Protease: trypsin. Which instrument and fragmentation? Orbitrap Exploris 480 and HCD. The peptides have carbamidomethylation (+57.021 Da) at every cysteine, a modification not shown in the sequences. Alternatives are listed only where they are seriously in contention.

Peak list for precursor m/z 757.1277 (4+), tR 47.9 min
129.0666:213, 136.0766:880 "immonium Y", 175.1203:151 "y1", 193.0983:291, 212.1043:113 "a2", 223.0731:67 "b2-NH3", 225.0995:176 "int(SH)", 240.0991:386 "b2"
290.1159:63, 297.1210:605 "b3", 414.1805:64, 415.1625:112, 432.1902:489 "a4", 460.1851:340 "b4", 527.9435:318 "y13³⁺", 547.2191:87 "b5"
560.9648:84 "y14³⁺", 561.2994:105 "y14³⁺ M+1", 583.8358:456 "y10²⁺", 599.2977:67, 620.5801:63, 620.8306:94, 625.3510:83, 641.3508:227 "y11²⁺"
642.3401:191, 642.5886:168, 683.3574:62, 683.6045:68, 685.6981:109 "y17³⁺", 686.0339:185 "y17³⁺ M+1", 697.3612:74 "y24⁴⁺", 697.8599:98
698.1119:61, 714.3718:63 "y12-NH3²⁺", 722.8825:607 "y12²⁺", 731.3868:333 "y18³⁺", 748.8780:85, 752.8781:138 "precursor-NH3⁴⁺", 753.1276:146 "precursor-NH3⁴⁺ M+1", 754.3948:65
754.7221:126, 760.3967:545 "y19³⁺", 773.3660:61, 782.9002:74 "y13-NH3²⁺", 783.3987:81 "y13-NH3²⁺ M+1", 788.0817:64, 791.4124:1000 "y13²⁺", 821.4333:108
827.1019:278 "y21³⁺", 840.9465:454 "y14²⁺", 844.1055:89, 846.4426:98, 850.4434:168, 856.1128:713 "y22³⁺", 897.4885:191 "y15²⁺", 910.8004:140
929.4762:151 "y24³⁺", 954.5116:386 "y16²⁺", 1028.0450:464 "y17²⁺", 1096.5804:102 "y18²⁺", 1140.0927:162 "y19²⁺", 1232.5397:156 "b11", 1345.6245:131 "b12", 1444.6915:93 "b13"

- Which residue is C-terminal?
  The residue is arginine (R).

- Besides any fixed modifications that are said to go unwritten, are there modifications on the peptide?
  Yes, report cyclisation to pyroglutamate on the N-terminus.

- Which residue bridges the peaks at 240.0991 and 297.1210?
  The step is 57.0219; glycine (G) has residue mass 57.0215 and matches it.

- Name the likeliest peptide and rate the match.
  [-17.0265]-QQGYSTVSHFNIVHYDCHLAAVRLAR 99%